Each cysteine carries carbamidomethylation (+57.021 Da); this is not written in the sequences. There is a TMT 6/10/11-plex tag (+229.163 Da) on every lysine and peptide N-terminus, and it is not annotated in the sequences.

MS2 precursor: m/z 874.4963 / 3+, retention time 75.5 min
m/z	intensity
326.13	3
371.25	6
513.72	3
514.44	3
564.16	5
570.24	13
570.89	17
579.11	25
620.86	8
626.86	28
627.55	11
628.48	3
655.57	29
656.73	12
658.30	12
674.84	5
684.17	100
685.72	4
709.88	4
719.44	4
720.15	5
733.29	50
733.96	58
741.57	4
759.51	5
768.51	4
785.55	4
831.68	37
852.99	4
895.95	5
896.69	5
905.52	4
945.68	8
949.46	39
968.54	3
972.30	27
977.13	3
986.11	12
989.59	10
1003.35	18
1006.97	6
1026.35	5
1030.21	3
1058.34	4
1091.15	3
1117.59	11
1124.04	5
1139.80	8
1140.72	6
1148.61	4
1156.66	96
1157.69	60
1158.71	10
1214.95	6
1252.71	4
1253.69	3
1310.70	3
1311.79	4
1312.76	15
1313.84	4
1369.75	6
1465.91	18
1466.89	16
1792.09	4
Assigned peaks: 371.25: y3+ +PVR; 831.68: y7+; 1156.66: y10+ +PDL; 579.11: y10++; 1312.76: y12+ +GV; 1369.75: y13+ +G; 685.72: y13++; 658.30: b4+; 759.51: b5+ +T; 1139.80: b9+; 1252.71: b10+ +L; 626.86: b10++; 655.57: b11++ +G; 684.17: b12++ +G; 1465.91: b13+ +V; 1030.21: y20-H2O++; 741.57: b5-H2O+; 733.29: b13++ or y14-H2O++; 1117.59: b20-H2O++ or b20-NH3++; 1140.72: b9+ isotope; 1157.69: y10+ isotope; 1253.69: b10+ isotope; 1313.84: y12+ isotope; 1466.89: b13+ isotope
Candidates:
- SLDLTGPLLLGGVPDLPESFPVR: very strong
Modified residues: only the fixed ones; Molecular formula: C118[13C]4H198N27[15N]O35; Precursor mass error: -0.3 ppm; Explained intensity: 61%; Bond coverage: 9 of 22; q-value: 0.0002; From protein: Cadherin EGF LAG seven-pass G-type receptor 2 (CELSR2, Q9HCU4); Location: 1516-1538; Taxon: Homo sapiens; Precursor neutral mass: 2620.467 Da

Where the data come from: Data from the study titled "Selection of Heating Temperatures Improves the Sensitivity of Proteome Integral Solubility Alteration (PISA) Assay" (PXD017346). The biological material was derived from Homo sapiens. Sample conditions: material: cell line lysate. Digestion was done with trypsin. Recorded with CID fragmentation (instrument: Orbitrap Fusion). Expect fragment mass errors of up to 0.5 m/z.